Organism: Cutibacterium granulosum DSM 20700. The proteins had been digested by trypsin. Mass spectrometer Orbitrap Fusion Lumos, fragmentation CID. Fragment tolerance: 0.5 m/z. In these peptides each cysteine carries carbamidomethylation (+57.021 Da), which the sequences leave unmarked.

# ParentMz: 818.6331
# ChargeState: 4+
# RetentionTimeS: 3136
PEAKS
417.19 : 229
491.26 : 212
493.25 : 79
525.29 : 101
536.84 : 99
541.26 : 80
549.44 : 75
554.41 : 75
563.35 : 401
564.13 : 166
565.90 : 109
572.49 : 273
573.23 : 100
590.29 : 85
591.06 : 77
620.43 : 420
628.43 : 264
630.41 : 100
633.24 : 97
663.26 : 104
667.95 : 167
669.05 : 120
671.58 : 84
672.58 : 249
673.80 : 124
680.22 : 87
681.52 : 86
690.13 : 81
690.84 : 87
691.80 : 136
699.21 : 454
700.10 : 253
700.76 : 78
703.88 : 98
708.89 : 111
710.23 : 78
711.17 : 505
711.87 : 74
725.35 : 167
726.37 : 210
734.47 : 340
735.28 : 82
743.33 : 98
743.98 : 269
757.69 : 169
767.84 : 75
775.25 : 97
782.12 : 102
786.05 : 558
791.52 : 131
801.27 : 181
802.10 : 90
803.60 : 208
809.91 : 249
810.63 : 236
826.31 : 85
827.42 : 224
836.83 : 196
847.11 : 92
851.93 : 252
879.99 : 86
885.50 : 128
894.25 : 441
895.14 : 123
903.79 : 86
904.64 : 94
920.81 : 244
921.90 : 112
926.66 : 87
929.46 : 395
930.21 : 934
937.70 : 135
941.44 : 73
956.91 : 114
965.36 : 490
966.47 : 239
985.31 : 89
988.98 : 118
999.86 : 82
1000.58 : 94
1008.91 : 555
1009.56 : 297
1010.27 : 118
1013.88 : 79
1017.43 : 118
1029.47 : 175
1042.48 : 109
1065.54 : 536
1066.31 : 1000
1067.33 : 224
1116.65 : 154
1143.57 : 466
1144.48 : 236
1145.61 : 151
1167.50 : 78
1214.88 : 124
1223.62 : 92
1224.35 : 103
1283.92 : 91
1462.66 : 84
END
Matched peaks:
- 786.05: y16++
- 894.25: y18++
- 929.46: y19++
- 965.36: y20++
- 1008.91: y21++
- 1029.47: b10
- 1143.57: b11
- 572.49: b11++
- 743.33: b15++
- 879.99: b18++
- 937.70: b19++
- 801.27: b16++ or a8
- 1144.48: b11 isotope
Putative peptide: SMTTGDHVSINLSAADTGDGLVGFQGDGAHGQR [90%]
Formula: C134H211N43O51S
Theoretical neutral mass: 3270.4960 Da
Precursor mass error: +2.2 ppm
Matched intensity: 21%
Bonds covered: 9 of 32
Precursor neutral mass: 3270.503 Da
Residues whose order the peaks leave open: S1-I10, D16-T17, G20-R33